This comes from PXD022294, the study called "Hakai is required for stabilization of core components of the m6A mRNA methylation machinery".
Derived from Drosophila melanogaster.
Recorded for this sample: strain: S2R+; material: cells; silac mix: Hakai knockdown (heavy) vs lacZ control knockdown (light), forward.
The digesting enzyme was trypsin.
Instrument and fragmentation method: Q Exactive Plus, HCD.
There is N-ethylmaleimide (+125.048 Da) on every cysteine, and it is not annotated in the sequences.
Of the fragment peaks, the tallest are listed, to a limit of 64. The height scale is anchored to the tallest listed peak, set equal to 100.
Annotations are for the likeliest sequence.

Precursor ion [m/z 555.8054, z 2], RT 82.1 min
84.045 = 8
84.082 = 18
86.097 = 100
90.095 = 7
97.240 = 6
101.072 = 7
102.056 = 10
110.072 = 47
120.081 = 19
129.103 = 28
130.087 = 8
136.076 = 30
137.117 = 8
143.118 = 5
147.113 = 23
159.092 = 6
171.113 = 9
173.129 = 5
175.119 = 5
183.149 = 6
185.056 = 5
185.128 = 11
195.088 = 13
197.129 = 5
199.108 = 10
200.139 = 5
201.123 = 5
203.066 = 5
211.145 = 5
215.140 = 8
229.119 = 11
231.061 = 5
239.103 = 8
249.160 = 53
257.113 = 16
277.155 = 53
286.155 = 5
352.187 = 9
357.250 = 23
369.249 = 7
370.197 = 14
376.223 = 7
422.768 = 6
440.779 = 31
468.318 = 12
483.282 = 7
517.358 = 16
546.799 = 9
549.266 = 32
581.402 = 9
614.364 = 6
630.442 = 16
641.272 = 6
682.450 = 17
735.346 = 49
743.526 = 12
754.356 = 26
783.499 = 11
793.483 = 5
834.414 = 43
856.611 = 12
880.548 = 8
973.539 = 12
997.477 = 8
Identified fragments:
m/z 84.082: K-NH3 immonium
m/z 86.097: L/I immonium
m/z 110.072: H immonium
m/z 129.103: y1-H2O
m/z 130.087: y1-NH3
m/z 147.113: y1
m/z 195.088: b2
m/z 357.250: y3
m/z 546.799: prec-H2O++
m/z 641.272: b6
m/z 754.356: b7
m/z 973.539: y9
Top hit: HGLDSMLPIK [confident, 99%]
Chemical formula: C49H83N13O14S; Intensity explained: 32%; Backbone bonds with an ion: 5 of 9; Protein: Dipeptidase B, isoform A (Dip-B, Q9VFQ9); Protein positions: 467-476; Protein's organism: Drosophila melanogaster; Order taken from the database: L3-M6, P8-I9